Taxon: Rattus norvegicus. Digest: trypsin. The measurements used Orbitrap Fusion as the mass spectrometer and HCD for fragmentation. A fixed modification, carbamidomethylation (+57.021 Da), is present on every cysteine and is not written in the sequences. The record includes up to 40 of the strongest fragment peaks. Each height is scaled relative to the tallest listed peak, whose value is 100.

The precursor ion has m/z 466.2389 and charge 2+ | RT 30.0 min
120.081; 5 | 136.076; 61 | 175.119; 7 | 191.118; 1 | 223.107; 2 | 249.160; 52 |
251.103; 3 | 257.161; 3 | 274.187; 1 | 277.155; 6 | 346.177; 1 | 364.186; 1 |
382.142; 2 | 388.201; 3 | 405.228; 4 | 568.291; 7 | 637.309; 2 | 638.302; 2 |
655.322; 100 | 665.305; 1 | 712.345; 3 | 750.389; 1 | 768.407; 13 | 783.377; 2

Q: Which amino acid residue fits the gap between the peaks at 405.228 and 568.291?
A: The gap comes to 163.063. The residue that fits is tyrosine (Y), residue mass 163.063.

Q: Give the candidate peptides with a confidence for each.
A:
  YISYMVR (99%)

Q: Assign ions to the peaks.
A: imm. Y (136.076), y1 (175.119), int SY-CO (223.107), a2 (249.160), int SY (251.103), y2-NH3 (257.161), y2 (274.187), b2 (277.155), b3-H2O (346.177), b3 (364.186), int SYM (382.142), y3-NH3 (388.201), y3 (405.228), y4 (568.291), y5-H2O (637.309), y5-NH3 (638.302), y5 (655.322), y6-H2O (750.389), y6 (768.407)